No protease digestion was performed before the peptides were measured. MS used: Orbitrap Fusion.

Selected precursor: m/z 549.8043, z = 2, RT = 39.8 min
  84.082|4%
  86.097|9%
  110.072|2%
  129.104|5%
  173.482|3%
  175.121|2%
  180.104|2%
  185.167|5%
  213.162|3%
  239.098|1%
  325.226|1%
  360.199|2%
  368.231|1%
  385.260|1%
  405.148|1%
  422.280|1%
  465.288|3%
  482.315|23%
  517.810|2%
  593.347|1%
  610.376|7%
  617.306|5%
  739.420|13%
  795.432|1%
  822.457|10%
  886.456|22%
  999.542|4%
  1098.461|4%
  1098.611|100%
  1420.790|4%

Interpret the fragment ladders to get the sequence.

At charge 2+, a precursor m/z of 549.8043 gives a neutral mass of 1097.594 Da.

y ladder as read from the C-terminus, with water plus a proton (19.018) as the base:
y1 175.121: +156.103 = R
y3 385.260: +210.139 = possibly L/I + P (order not shown)
y4 482.315: +97.055 = P
y5 610.376: +128.061 = Q
y6 739.420: +129.044 = E
y7 886.456: +147.036 = M(+15.99)
y8 999.542: +113.086 = L/I
Final y -> MH+: 99.06 = V

b series from the N-terminal end, starting value H+ (1.007):
b2 213.162: +212.155 = possibly L/I + V (order not shown)
b3 360.199: +147.037 = M(+15.99)
b5 617.306: +257.107 = possibly A + W, or E + Q (order not shown)

Result: VLM[Oxidation]EQP(210.139 Da)R, incomplete where a mass is shown. Read L as L or I.

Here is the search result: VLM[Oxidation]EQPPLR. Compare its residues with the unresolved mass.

PL accounts for the 210.139 gap (calc. 210.137).
Total: 1097.590 Da calculated, 1097.594 Da from the precursor.

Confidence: confident, 99%
Fragment matches:
ion	m/z
imm. L/I	86.097
y1	175.121
a2	185.167
b2	213.162
b3	360.199
y3-NH3	368.231
y3	385.260
internal M[Oxidation]EQ	405.148
y4-NH3	465.288
y4	482.315
parent-CH4SO²⁺	517.810
y5-NH3	593.347
y5	610.376
b5	617.306
y6	739.420
y7-CH4SO	822.457
y7	886.456
y8	999.542
parent	1098.611